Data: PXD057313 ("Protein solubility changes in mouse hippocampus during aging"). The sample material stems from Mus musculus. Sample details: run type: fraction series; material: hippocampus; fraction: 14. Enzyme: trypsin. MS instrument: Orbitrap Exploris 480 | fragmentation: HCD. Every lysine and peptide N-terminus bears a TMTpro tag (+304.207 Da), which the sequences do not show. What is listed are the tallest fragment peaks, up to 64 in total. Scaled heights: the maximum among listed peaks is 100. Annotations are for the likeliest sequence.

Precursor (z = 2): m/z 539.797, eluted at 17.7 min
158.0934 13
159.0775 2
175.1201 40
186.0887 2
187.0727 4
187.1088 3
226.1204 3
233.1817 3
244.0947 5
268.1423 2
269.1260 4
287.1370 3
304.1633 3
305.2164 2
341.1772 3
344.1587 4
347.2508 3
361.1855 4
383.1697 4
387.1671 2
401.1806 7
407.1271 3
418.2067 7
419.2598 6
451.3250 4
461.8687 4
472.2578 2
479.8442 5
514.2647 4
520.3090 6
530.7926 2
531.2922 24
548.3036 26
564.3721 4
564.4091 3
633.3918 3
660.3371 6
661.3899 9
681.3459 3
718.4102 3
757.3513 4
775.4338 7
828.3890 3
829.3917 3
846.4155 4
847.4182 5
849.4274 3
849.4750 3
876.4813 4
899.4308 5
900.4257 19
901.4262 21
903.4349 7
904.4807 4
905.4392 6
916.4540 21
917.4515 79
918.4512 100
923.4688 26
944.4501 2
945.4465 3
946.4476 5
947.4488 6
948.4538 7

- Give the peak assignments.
  175.1201 = y_1+, 304.1633 = y_2+, 361.1855 = y_3+, 418.2067 = y_4+, 531.2922 = y_5+, 660.3371 = y_6+, 419.2598 = b_1+, 548.3036 = b_2+, 661.3899 = b_3+, 718.4102 = b_4+, 775.4338 = b_5+, 904.4807 = b_6+, 158.0934 = y_1-NH3+, 287.1370 = y_2-NH3+, 344.1587 = y_3-NH3+, 401.1806 = y_4-NH3+, 514.2647 = y_5-NH3+, 520.3090 = a_2+, 633.3918 = a_3+, 876.4813 = a_6+, 530.7926 = precursor-H2O++, 244.0947 = int. GGE, 305.2164 = whole tag

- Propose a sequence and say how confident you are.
  NEIGGER 99%

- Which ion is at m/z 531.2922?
  Ion y_5+ is the peak at m/z 531.2922: the last 5 residues (IGGER), charge 1+.